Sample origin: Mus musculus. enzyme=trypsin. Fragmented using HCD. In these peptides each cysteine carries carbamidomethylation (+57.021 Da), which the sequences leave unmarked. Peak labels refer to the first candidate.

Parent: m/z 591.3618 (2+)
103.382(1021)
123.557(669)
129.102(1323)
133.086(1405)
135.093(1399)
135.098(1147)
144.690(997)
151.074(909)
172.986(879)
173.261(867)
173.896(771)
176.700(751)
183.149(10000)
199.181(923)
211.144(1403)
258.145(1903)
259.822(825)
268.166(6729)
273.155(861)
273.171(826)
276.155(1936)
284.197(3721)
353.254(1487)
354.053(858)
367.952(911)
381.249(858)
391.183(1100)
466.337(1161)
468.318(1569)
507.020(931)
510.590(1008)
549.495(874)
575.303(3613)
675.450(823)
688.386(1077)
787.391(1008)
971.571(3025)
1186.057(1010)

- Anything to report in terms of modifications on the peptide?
  Negative.

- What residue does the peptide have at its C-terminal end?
  It is lysine (K).

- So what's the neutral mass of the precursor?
  The value is 1180.709 Da, the product of (m/z − 1.00728) and 2.

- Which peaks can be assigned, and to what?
  183.149 → a2
268.166 → b3
284.197 → int. LGL
575.303 → y5
971.571 → y9
276.155 → y2
258.145 → y2-H2O
353.254 → a4
211.144 → b2
129.102 → y1-H2O
391.183 → y3
688.386 → y6
381.249 → b4

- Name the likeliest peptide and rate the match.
  PLGLLIALDEK - secure, 99%